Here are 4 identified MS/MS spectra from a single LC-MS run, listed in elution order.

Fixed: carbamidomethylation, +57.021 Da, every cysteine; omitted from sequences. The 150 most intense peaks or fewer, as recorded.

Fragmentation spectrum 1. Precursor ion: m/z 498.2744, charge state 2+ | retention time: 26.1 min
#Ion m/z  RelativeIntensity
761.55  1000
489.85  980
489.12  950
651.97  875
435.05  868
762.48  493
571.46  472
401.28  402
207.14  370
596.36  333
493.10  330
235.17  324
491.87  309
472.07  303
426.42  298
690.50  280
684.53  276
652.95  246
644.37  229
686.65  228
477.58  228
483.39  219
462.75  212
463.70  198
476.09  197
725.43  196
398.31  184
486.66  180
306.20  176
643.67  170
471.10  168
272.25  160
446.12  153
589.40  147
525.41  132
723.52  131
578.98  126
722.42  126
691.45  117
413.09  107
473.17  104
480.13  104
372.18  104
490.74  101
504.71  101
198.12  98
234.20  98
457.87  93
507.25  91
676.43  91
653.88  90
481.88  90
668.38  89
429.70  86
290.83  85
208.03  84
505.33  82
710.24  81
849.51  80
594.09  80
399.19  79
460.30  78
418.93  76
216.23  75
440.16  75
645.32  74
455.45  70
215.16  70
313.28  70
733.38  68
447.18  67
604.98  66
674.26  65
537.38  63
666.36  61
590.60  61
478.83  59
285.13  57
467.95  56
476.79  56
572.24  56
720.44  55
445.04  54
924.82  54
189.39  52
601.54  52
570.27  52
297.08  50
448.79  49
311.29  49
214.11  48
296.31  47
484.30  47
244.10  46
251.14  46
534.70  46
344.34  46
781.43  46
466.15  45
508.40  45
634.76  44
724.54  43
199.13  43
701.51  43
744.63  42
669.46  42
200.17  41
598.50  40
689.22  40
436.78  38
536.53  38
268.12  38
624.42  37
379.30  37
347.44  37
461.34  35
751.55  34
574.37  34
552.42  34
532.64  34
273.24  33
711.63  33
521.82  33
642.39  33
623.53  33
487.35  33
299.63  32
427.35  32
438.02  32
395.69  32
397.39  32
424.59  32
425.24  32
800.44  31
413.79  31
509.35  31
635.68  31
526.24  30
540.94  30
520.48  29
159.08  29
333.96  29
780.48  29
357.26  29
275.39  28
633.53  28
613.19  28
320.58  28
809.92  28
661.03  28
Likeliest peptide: AYATEILSK
Confidence in the match: firm, 99%
Identified fragments: y2 (234.20), y3 (347.44), y5 (589.40), y6 (690.50), y7 (761.55), b2 (235.17), b3 (306.20), b8 (849.51), a2 (207.14), precursor-H2O 2+ (489.12), y5 13C (590.60), y6 13C (691.45)

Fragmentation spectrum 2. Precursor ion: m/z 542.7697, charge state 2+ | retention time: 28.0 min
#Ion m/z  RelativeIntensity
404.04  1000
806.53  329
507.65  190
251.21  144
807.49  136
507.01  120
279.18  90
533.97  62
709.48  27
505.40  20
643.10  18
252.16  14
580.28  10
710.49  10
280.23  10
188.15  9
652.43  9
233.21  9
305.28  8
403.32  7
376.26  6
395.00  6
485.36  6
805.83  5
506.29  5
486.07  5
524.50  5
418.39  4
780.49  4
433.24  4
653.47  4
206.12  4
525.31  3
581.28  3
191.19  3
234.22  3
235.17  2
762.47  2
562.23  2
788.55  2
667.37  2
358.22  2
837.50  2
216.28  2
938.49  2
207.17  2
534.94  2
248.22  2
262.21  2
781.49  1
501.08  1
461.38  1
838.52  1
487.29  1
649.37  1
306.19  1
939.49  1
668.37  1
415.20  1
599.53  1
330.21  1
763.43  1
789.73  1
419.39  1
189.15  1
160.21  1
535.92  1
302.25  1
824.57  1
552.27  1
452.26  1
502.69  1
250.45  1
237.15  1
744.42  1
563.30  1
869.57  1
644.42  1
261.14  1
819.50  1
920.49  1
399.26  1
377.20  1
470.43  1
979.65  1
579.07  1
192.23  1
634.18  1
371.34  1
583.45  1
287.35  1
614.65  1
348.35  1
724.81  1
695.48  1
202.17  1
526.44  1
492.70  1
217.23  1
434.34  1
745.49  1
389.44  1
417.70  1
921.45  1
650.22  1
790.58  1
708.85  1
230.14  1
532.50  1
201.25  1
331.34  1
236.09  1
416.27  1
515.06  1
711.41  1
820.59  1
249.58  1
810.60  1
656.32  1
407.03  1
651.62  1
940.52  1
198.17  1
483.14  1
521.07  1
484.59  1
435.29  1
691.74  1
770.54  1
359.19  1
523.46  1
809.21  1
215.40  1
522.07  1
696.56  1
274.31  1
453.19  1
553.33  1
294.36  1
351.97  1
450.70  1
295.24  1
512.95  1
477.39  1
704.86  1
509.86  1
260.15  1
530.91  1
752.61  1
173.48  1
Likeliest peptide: DYPGFSIGTK
Confidence in the match: good, 90%
Identified fragments: y5 (505.40), y7 (709.48), y8 (806.53), y8 2+ (404.04), b2 (279.18), a2 (251.21), precursor-H2O 2+ (533.97), y5 13C (506.29), y7 13C (710.49), y8 13C (807.49)

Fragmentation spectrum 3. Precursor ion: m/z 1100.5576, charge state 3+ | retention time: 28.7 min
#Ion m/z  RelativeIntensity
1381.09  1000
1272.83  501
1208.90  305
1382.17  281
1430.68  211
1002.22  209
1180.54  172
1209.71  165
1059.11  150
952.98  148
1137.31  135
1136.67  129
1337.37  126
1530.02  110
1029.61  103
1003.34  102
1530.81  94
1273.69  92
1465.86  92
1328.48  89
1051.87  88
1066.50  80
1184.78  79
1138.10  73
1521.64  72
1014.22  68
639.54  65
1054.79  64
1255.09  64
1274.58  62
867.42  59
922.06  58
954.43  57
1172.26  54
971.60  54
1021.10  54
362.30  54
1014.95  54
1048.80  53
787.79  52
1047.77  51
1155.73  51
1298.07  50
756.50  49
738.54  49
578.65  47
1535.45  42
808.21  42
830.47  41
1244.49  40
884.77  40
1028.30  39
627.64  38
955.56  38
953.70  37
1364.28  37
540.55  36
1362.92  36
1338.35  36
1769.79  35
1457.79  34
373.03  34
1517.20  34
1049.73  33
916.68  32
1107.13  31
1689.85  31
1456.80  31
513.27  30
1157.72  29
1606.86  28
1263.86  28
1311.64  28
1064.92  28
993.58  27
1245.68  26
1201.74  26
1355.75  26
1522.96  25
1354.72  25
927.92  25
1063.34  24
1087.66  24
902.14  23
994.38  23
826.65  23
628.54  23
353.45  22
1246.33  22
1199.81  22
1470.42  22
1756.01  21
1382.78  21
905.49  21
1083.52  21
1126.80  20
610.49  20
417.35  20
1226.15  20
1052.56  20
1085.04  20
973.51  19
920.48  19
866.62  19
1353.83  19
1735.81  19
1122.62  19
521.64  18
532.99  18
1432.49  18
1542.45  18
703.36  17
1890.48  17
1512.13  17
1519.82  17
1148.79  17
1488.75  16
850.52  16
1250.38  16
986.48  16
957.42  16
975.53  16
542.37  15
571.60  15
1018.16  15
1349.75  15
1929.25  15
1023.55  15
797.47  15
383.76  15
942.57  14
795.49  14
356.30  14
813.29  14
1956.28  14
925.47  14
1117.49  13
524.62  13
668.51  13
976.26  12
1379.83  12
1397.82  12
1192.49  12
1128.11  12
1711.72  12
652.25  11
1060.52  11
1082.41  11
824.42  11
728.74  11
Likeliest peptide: LQQAVSEGAGSGVIVTNDGYVVTNNHVIDGASK
Confidence in the match: firm, 99%
Identified fragments: y4 (362.30), y11 (1155.73), y17 2+ (902.14), y19 2+ (1002.22), y22 2+ (1136.67), y24 2+ (1208.90), y26 2+ (1272.83), y27 2+ (1337.37), y28 2+ (1381.09), y29 2+ (1430.68), y30 2+ (1465.86), y31 2+ (1530.02), b7 (756.50), b13 (1184.78), b27 2+ (1355.75), b9-NH3 (867.42), b24 2+ or y23 2+ (1180.54), y27-H2O 2+ or y27-NH3 2+ (1328.48)

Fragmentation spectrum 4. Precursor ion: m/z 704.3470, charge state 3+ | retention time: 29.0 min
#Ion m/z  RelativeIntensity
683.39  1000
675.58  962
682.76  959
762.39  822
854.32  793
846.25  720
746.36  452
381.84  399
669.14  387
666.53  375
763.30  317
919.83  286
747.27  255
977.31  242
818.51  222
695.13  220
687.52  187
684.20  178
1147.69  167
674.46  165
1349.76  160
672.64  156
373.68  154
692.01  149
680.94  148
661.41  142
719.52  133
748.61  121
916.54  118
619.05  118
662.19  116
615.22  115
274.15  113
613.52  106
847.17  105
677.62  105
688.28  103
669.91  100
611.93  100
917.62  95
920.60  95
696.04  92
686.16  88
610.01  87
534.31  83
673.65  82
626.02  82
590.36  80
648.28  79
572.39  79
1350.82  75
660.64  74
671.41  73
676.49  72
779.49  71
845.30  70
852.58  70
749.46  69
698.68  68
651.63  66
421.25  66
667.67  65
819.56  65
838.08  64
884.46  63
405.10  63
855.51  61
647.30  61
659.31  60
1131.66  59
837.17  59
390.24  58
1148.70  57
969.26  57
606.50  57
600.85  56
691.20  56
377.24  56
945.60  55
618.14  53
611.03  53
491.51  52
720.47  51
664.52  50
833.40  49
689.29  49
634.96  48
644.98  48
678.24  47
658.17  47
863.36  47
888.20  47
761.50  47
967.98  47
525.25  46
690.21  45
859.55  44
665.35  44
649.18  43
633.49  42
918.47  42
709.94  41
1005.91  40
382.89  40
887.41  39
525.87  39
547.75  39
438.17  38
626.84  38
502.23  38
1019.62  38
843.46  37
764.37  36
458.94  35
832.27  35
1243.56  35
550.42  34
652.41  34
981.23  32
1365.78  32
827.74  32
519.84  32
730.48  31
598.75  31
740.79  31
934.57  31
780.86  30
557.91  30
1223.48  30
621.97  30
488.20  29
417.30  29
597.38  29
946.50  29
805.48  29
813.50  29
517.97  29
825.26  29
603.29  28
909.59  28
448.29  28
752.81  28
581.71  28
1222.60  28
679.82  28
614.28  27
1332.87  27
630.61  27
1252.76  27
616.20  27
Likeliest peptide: TGDMPLVLHGGTGIPDEM(+15.99)VR
Confidence in the match: good, 90%
Other contenders: TGDM(+15.99)PLVLHGGTGIPDEMVR (speculative, 10%)
These differ only in where the modification sits.
Identified fragments for the first candidate: y3 (421.25), y4 (550.42), y6 (762.39), y6 2+ (381.84), y11 (1147.69), y16 2+ (854.32), y17 3+ (613.52), y18 2+ (977.31), b4 (405.10), b5 (502.23), b6 (615.22), b12 2+ (590.36), b13 2+ (619.05), b14 (1349.76), b14 2+ (675.58), b17 2+ (846.25), b13-H2O 2+ (610.01), b14-H2O 2+ (666.53), y2 or b3 (274.15), y17 2+ or b18 2+ (919.83), b6 13C (616.20), y6 13C (763.30), y11 13C (1148.70), b14 13C (1350.82)

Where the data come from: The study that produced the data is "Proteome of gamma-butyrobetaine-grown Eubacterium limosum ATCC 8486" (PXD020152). Sample organism: Eubacterium limosum. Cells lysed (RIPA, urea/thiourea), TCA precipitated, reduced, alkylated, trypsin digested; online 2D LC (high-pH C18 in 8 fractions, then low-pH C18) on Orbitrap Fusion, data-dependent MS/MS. Recorded for this sample: strain: ATCC 8486; genome: CP019962.1; material: cells; treatment: gamma-butyrobetaine as growth substrate; dose: 50 mM; medium: defined anaerobic low salt medium. The proteins underwent trypsin digestion. The measurements were made on Orbitrap Fusion. Expect fragment mass errors of up to 0.5 m/z.